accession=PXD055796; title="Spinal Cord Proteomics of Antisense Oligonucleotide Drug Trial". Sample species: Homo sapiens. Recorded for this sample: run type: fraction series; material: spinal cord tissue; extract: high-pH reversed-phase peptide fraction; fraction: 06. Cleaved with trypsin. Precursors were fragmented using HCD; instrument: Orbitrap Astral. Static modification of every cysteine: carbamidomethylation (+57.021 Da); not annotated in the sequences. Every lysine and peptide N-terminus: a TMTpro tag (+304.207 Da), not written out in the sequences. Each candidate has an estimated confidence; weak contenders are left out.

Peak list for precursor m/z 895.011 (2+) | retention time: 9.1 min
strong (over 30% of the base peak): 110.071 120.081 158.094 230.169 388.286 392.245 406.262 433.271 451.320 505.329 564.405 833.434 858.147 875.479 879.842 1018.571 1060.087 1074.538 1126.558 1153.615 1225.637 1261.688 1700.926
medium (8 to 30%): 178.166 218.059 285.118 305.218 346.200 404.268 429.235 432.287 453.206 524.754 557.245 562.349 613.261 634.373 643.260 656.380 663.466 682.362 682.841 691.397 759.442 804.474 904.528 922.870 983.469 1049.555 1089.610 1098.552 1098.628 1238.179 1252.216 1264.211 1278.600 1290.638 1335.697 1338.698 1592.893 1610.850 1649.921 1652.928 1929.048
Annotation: 120.081 imm. F, 392.245 b(1), 451.320 y(1), 505.329 b(2), 564.405 y(2), 634.373 b(3), 663.466 y(3), 691.397 b(4), 1098.552 a(7), 1098.628 y(6), 1126.558 b(7), 1225.637 b(8), 1338.698 b(9)
Peptide call: SLEGCFQVIK, firm
Molecular formula: C68[13C]14H135N15[15N]4O22S | Calculated monoisotopic mass: 1788.0101 Da | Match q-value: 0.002 | Measured neutral mass: 1788.007 Da | Termini: one end was not made by the enzyme | Residues whose order the peaks leave open: C5-Q7